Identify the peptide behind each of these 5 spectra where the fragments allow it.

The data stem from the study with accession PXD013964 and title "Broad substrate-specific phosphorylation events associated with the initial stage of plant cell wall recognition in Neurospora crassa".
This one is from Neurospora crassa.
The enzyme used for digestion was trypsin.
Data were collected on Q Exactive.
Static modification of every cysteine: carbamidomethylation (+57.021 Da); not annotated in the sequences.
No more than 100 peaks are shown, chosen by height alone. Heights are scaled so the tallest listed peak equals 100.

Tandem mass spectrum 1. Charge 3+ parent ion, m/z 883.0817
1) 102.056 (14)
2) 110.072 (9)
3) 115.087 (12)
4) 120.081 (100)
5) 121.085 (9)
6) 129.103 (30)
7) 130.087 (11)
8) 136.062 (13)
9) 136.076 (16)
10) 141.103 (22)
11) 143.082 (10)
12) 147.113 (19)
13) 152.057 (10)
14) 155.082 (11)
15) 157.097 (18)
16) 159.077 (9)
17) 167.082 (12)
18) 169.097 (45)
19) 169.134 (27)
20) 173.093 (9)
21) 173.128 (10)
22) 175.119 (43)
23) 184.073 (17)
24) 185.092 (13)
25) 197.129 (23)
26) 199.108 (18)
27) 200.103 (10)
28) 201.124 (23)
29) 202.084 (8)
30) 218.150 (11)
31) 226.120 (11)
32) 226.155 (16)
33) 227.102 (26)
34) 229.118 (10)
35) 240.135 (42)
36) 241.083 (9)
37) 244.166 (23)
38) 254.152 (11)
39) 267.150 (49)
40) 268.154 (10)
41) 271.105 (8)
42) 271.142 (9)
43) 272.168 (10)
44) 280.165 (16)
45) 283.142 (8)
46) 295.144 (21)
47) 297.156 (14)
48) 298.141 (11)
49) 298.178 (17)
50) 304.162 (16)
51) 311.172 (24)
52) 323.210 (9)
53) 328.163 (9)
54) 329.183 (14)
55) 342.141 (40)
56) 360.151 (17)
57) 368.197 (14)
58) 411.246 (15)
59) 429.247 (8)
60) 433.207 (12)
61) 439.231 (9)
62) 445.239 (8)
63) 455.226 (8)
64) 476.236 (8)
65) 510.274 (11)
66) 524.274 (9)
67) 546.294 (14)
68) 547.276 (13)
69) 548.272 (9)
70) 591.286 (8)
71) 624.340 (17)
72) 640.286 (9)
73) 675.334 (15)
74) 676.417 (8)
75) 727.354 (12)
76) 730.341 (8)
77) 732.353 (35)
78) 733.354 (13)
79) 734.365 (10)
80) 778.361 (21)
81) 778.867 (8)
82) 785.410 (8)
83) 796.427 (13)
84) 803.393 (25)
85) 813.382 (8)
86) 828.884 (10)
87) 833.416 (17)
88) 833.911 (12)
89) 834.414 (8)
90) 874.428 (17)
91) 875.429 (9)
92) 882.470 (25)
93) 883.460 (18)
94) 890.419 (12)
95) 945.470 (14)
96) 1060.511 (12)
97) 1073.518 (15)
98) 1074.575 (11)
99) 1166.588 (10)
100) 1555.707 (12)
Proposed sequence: DLLS[Phospho]NVGSGGAAAAPAAAGAAAAGGAAEEAK - highly likely
Modifications: phosphorylation on S4
Protein's organism: Neurospora crassa
Annotated peaks: imm E = 102.056 | y1-H2O+ = 129.103 | y1-NH3+ = 130.087 | y1+ = 147.113 | a2+ = 201.124 | y2+ = 218.150 | b2+ = 229.118 | y3-H2O+ = 329.183 | y4+ = 476.236 | y5+ = 547.276 | b6-H3PO4+ = 624.340 | y7+ = 675.334 | y8+ = 732.353 | y8+ iso1 = 733.354 | y9+ = 803.393 | y10+ = 874.428 | y10+ iso1 = 875.429 | y11+ = 945.470 | y13+ = 1073.518 | b14-H3PO4+ = 1166.588

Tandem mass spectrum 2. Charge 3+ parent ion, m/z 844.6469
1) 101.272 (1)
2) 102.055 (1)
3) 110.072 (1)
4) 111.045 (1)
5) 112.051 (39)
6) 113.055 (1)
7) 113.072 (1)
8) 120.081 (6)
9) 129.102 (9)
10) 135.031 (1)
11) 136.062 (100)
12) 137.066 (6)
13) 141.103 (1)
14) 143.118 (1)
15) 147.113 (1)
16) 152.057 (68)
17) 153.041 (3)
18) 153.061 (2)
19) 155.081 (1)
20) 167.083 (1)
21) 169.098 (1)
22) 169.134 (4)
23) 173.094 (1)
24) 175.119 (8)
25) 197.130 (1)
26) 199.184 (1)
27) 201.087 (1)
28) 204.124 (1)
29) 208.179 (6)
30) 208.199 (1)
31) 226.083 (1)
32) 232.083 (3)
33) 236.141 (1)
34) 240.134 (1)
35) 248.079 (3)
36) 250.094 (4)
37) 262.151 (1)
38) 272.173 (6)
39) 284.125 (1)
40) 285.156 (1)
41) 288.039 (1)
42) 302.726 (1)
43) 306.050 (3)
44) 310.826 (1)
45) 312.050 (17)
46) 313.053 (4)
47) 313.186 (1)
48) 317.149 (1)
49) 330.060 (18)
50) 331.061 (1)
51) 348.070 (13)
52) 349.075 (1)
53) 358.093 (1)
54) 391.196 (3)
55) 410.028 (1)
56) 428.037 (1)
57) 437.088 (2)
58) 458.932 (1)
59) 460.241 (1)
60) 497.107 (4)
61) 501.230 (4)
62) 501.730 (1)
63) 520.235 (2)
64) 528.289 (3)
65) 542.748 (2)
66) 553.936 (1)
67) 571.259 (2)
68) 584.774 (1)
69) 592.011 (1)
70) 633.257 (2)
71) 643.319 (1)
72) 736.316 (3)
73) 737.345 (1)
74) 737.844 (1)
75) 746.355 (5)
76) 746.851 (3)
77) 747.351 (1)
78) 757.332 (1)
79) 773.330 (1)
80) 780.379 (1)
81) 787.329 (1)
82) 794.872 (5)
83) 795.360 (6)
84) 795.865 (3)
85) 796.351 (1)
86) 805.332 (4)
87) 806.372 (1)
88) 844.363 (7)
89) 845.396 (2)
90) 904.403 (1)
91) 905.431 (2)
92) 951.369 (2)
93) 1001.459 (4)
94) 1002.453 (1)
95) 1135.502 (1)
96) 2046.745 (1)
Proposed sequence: KFDSQDDDEATT[Phospho]PVS[Phospho]TDETDR - about even or KFDSQDDDEAT[Phospho]TPVS[Phospho]TDETDR - less likely or KFDSQDDDEATT[Phospho]PVST[Phospho]DETDR - less likely
These differ only in where the modification sits.
Protein's organism: Neurospora crassa
Annotated peaks (best match): imm E = 102.055 | imm F = 120.081 | y1+ = 175.119 | b3+ = 391.196 | y9-H3PO4++ = 501.230 | y9-H3PO4++ iso1 = 501.730 | y4+ = 520.235 | y6+ = 736.316 | y7-H3PO4+ = 805.332 | y8-H3PO4+ = 904.403 | b8+ = 951.369 | y9-H3PO4+ = 1001.459

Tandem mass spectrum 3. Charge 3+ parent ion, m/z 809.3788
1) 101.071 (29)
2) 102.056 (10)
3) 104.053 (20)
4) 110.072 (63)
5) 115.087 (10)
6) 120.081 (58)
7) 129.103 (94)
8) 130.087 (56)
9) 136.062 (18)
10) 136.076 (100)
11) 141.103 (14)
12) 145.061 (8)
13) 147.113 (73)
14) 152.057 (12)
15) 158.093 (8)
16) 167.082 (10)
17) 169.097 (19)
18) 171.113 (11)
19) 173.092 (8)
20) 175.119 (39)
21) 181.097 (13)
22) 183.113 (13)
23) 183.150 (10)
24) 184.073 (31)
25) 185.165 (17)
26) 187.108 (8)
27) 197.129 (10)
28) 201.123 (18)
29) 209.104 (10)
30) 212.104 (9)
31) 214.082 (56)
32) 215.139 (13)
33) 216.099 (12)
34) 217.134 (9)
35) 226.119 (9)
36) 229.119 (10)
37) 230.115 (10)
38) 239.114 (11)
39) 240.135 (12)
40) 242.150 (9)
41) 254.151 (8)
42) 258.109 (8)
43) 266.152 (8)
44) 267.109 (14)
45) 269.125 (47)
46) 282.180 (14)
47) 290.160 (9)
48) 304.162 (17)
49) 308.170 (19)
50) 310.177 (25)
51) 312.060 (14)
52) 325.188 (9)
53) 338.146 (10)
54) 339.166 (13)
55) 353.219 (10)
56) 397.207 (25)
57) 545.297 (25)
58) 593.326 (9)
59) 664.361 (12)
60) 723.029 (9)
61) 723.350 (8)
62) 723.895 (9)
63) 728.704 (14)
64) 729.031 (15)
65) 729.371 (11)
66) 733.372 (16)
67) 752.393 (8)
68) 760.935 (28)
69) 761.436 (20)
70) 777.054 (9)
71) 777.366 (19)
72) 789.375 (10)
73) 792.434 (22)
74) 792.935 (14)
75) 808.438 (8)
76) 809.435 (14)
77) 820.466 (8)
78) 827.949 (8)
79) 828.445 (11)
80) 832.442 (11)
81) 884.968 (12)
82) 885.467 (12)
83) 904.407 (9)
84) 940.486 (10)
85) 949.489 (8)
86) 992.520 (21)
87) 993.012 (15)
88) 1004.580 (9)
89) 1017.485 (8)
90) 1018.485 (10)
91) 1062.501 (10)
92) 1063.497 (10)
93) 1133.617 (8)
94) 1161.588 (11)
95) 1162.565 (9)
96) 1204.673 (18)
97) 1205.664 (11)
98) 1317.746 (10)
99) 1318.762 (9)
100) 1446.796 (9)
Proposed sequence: SGS[Phospho]MSQNAHEIAEALRAPVSYK - highly likely or S[Phospho]GSMSQNAHEIAEALRAPVSYK - less likely
These differ only in where the modification sits.
Modifications: phosphorylation on S3
Protein's organism: Neurospora crassa
Annotated peaks (best match): imm Q = 101.071 | imm E = 102.056 | imm M = 104.053 | imm H = 110.072 | y1-H2O+ = 129.103 | y1-NH3+ = 130.087 | imm Y = 136.076 | b2+ = 145.061 | y1+ = 147.113 | b3-H3PO4+ = 214.082 | y2+ = 310.177 | b3+ = 312.060 | int(AHE) = 338.146 | y3+ = 397.207 | y5+ = 593.326 | y6+ = 664.361 | y13++ = 723.895 | y14++ = 792.434 | y14++ iso1 = 792.935 | y7+ = 820.466 | y15++ = 827.949 | y15++ iso1 = 828.445 | y16++ = 884.968 | y16++ iso1 = 885.467 | y17-NH3++ = 940.486 | y18++ = 992.520 | y9+ = 1004.580 | y10+ = 1133.617 | y11+ = 1204.673 | y12+ = 1317.746 | y13+ = 1446.796

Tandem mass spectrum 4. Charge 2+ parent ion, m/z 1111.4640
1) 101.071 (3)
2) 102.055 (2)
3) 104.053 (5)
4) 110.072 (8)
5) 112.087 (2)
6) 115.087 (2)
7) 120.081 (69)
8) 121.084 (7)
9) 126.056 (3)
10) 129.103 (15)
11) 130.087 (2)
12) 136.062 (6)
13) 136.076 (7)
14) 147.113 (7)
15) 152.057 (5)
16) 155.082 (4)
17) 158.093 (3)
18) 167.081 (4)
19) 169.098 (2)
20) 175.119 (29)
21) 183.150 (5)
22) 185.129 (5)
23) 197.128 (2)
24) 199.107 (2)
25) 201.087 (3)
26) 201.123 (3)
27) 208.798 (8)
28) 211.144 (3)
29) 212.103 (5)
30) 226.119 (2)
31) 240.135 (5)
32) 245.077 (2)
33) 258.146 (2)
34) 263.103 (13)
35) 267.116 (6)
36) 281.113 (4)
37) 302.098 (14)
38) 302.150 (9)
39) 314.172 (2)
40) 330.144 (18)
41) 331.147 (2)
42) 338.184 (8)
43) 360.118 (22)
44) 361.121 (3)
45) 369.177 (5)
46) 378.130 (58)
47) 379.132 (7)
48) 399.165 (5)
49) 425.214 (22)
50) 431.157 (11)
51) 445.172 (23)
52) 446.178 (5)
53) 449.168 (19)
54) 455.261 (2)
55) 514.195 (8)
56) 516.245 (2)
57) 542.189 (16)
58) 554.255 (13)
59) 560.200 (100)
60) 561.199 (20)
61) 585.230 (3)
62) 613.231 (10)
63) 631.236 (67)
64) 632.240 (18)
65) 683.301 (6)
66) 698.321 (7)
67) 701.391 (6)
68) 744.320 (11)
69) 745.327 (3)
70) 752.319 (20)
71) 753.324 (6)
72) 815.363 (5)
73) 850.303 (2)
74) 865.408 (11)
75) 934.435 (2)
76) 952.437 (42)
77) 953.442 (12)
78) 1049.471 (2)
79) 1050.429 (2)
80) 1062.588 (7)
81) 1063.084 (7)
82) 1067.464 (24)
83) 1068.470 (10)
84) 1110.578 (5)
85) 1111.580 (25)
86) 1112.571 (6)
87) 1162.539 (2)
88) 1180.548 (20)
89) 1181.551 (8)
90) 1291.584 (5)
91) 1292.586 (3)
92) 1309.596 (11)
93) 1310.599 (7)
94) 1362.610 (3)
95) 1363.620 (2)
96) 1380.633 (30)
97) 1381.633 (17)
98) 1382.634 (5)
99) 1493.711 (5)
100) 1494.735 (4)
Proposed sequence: [Gln->pyro-Glu]-QAFDDAIAELDSLS[Phospho]EESYR - almost certain
Modifications: cyclisation to pyroglutamate on the N-terminus and phosphorylation on S14
Protein's organism: Neurospora crassa
Annotated peaks: imm Q = 101.071 | imm E = 102.055 | imm R-NH3 = 112.087 | imm F = 120.081 | imm F iso1 = 121.084 | imm Y = 136.076 | a2+ = 155.082 | y1-NH3+ = 158.093 | y1+ = 175.119 | int(AI) = 185.129 | int(AE) = 201.087 | int(SL) = 201.123 | int(FD) = 263.103 | int(DDA) = 302.098 | a3+ = 302.150 | int(IAE) = 314.172 | b3+ = 330.144 | b3+ iso1 = 331.147 | y2+ = 338.184 | int(FDD) = 378.130 | int(FDD) iso1 = 379.132 | y3+ = 425.214 | b4+ = 445.172 | b4+ iso1 = 446.178 | int(AFDD) = 449.168 | b5-H2O+ = 542.189 | y4+ = 554.255 | b5+ = 560.200 | b5+ iso1 = 561.199 | b6-H2O+ = 613.231 | b6+ = 631.236 | b6+ iso1 = 632.240 | y5+ = 683.301 | b7+ = 744.320 | b7+ iso1 = 745.327 | y6-H3PO4+ = 752.319 | y6-H3PO4+ iso1 = 753.324 | b8+ = 815.363 | y6+ = 850.303 | y7-H3PO4+ = 865.408 | y8-H3PO4+ = 952.437 | y8-H3PO4+ iso1 = 953.442 | y9-H3PO4+ = 1067.464 | y9-H3PO4+ iso1 = 1068.470 | y10-H3PO4+ = 1180.548 | y10-H3PO4+ iso1 = 1181.551 | y11-H3PO4+ = 1309.596 | y11-H3PO4+ iso1 = 1310.599 | y12-H3PO4+ = 1380.633 | y12-H3PO4+ iso1 = 1381.633 | y12-H3PO4+ iso2 = 1382.634 | y13-H3PO4+ = 1493.711

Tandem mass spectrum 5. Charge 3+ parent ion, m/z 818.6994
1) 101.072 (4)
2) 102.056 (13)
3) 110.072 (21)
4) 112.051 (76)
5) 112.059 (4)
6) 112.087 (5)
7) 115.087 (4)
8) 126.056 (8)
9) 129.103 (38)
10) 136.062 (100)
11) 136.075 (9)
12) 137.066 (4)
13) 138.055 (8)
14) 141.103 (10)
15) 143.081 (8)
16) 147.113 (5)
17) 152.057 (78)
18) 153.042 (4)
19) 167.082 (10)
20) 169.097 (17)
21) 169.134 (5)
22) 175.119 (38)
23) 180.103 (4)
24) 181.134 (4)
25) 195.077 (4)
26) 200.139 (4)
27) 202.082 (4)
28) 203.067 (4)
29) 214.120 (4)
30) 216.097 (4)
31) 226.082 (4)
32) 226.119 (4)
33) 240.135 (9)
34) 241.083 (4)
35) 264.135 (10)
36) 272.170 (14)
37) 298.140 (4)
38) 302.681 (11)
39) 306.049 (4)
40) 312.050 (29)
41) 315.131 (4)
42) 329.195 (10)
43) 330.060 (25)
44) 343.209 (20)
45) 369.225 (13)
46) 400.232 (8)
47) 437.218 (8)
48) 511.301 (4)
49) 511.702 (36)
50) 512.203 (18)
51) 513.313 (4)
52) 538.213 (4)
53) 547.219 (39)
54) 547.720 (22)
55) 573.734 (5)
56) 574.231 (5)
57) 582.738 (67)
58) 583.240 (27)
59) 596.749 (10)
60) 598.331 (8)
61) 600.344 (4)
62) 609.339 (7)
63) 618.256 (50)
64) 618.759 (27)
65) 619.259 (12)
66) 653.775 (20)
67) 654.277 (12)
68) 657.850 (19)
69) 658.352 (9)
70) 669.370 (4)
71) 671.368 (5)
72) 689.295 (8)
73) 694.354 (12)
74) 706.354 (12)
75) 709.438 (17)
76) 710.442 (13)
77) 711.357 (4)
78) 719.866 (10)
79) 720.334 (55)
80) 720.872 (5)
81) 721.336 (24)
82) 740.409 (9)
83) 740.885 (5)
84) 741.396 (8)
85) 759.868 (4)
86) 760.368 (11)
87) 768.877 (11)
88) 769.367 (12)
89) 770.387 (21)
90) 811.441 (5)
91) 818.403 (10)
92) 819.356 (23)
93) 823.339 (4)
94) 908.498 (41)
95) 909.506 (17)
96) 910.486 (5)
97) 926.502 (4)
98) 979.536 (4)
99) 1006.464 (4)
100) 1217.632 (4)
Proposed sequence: [Acetyl]-SNSHSTNHDAAAAAAPAAASVS[Phospho]PAR - highly likely or [Acetyl]-SNSHSTNHDAAAAAAPAAAS[Phospho]VSPAR - less likely
These differ only in where the modification sits.
Modifications: acetylation on the N-terminus and phosphorylation on S22
Protein's organism: Neurospora crassa
Annotated peaks (best match): a1+ = 102.056 | imm H = 110.072 | imm R-NH3 = 112.087 | y1+ = 175.119 | int(AAA) = 214.120 | a2+ = 216.097 | b2-H2O+ = 226.082 | int(AAP) = 240.135 | y3+ = 343.209 | y5-H3PO4+ = 511.301 | b9++ = 511.702 | b9++ iso1 = 512.203 | b10-H2O++ = 538.213 | b10++ = 547.219 | b10++ iso1 = 547.720 | b11-H2O++ = 573.734 | b11-H2O++ iso1 = 574.231 | b11++ = 582.738 | b11++ iso1 = 583.240 | y6-H3PO4+ = 598.331 | b12++ = 618.256 | b12++ iso1 = 618.759 | b12++ iso2 = 619.259 | b13++ = 653.775 | b13++ iso1 = 654.277 | y7-H3PO4+ = 669.370 | b14++ = 689.295 | y8-H3PO4+ = 740.409 | y9-H3PO4+ = 811.441 | y10-H3PO4+ = 908.498 | y10-H3PO4+ iso1 = 909.506 | y11-H3PO4+ = 979.536 | y10+ = 1006.464